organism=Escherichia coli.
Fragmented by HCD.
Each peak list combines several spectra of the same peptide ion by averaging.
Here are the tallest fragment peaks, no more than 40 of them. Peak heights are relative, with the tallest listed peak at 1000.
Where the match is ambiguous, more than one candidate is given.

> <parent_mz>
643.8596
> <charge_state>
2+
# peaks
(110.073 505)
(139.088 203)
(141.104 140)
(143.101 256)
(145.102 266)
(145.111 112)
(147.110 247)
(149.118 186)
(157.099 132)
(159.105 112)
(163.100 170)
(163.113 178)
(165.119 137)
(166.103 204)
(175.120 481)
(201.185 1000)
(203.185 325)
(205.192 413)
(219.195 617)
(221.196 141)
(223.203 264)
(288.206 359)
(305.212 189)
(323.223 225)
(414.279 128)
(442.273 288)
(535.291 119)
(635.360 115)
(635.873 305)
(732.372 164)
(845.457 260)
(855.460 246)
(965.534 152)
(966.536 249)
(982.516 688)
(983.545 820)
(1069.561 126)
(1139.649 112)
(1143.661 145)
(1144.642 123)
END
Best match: [iTRAQ8plex]-HLNSGGELR 0.99
Modified residues: an iTRAQ 8-plex tag on the N-terminus; Chemical formula: C47[13C]7H91N18[15N]O17; Monoisotopic mass: 1285.7046 Da; Share of listed intensity explained: 22%; Cleavages seen: 4 of 8; From protein: Ribosomal RNA small subunit methyltransferase C (rsmC, P39406); Location: 292-300; Stretches of unproven order: N3-E7
Peak identities: 175.120 (y1 +R); 288.206 (y2 +L); 732.372 (y7); 845.457 (y8 +L); 442.273 (b1 +[iTRAQ8plex]-H); 414.279 (a1); 110.073 (H immonium); 305.212 (whole tag)